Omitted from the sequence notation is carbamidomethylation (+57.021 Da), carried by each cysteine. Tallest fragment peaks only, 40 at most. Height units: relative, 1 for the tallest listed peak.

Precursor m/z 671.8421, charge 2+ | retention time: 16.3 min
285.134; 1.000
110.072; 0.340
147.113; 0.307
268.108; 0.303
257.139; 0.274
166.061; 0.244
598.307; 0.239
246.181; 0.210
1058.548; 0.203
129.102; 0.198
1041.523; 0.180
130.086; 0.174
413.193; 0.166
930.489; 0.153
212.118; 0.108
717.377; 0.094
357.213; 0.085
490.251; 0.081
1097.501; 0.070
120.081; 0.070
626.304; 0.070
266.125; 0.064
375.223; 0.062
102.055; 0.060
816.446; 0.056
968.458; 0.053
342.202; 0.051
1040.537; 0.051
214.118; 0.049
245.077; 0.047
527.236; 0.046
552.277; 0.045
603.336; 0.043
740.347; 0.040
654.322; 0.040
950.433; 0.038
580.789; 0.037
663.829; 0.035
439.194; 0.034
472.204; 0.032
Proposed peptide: FHQNVNLDEVK (prob. 0.99)
Precursor error: +1.4 ppm | Backbone bonds with an ion: 10 of 10 | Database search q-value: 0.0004 | From protein: Glutamate dehydrogenase (COPRO5265_0158, B5Y6Y1) | Position in protein: 76-86 | Organism: Coprothermobacter proteolyticus
Peak annotations: 285.134 -> b2, 110.072 -> immonium H, 147.113 -> y1, 257.139 -> a2, 598.307 -> y10^2, 246.181 -> y2, 1058.548 -> y9, 129.102 -> y1-H2O, 1041.523 -> y9-NH3, 130.086 -> y1-NH3, 413.193 -> b3, 930.489 -> y8, 717.377 -> y6, 357.213 -> y3-H2O, 490.251 -> y4, 1097.501 -> b9, 120.081 -> immonium F, 626.304 -> b5, 266.125 -> int HQ, 375.223 -> y3, 102.055 -> immonium E, 816.446 -> y7, 968.458 -> b8, 1040.537 -> y9-H2O, 214.118 -> int NV, 245.077 -> int DE, 527.236 -> b4, 603.336 -> y5, 740.347 -> b6, 472.204 -> int NLDE

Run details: The peptides come from proteins digested with trypsin. The peptide ions were fragmented by HCD; the mass spectrometer was Q Exactive.